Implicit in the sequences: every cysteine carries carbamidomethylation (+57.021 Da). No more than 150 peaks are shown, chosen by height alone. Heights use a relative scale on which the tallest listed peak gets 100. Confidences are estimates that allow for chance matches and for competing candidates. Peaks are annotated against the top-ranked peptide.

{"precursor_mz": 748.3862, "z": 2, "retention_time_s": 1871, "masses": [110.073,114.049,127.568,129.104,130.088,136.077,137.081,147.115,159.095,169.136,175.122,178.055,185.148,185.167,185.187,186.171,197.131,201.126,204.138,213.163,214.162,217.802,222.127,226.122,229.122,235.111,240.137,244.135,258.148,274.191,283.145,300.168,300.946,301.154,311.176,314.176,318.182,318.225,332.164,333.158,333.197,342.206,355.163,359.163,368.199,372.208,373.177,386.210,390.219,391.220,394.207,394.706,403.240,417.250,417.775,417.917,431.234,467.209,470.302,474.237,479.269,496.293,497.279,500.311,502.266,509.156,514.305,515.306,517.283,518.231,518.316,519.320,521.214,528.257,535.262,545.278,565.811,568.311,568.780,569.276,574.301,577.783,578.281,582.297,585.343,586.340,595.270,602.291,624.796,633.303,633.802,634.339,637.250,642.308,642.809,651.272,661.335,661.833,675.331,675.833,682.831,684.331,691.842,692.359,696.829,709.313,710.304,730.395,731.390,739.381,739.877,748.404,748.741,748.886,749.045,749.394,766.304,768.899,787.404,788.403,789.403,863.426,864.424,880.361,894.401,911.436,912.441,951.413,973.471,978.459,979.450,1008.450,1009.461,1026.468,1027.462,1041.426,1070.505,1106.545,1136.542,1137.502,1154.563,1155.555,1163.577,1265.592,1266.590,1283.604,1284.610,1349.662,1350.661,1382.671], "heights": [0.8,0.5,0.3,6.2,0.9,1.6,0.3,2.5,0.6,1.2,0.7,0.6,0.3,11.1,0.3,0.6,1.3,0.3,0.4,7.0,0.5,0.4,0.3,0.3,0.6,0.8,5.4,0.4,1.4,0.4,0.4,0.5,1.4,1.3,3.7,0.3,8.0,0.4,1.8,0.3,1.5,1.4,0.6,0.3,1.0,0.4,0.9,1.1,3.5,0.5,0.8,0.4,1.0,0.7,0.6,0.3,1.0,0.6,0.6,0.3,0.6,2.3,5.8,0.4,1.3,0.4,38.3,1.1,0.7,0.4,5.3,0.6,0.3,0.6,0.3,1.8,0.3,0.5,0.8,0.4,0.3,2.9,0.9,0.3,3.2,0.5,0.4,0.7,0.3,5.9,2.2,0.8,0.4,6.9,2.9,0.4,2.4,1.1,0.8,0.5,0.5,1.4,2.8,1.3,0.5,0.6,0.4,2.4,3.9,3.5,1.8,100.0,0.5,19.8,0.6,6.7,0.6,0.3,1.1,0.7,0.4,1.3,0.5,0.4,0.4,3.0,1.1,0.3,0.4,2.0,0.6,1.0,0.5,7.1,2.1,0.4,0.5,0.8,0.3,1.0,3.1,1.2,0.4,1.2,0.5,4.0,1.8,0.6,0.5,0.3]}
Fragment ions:
y1 +K: 147.115
y2 +W: 333.197
y3 +G: 390.219
y4 +K: 518.316
y7 +YDD: 911.436
y8 +D: 1026.468
y9 +K: 1154.563
y9 2+: 577.783
y10 +E: 1283.604
y10 2+: 642.308
y11 +V: 1382.671
y11 2+: 691.842
b2 +LV: 213.163
b3 +E: 342.206
b4 +K: 470.302
b7 +DYD: 863.426
b8 +D: 978.459
b9 +K: 1106.545
b10 +G: 1163.577
b11 +W: 1349.662
b11 2+: 675.331
y1-H2O: 129.104
y1-NH3: 130.088
y3-H2O: 372.208
y8-H2O: 1008.450
y9-H2O: 1136.542
y9-H2O 2+: 568.780
y10-H2O: 1265.592
y10-H2O 2+: 633.303
y11-H2O 2+: 682.831
b5-NH3: 568.311
a2: 185.167
p-H2O 2+: 739.381
VE-CO internal: 201.126
VE internal: 229.122
EK-H2O internal: 240.137
KD internal: 244.135
EK internal: 258.148
DKG internal: 301.154
EKD-H2O internal: 355.163
DDK internal: 359.163
EKD internal: 373.177
DYDD internal: 509.156
immonium Y: 136.077
immonium W: 159.095
immonium Y isotope: 137.081
a2 isotope: 186.171
y3 isotope: 391.220
y4 isotope: 519.320
y9-H2O 2+ isotope: 569.276
y9 2+ isotope: 578.281
y10-H2O 2+ isotope: 633.802
y10 2+ isotope: 642.809
b11 2+ isotope: 675.833
p-H2O 2+ isotope: 739.877
b7 isotope: 864.424
y7 isotope: 912.441
y8-H2O isotope: 1009.461
y8 isotope: 1027.462
y10-H2O isotope: 1266.590
y10 isotope: 1284.610
b11 isotope: 1350.661
ID: LVEKDYDDKGWK
ID confidence: confident
Modified residues: none
Molecular formula: C68H102N16O22
Precursor mass error: +15.0 ppm
Intensity explained: 33%
Bonds covered: 10 of 11
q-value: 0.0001
Protein: Extracellular electron transfer flavoprotein PplA (pplA, A0AAW9K6Z1)
Protein's organism: Carnobacterium maltaromaticum
Observed mass: 1494.758 Da

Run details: Enzyme used for proteolysis: trypsin. Recorded with HCD fragmentation (instrument: Q Exactive HF-X).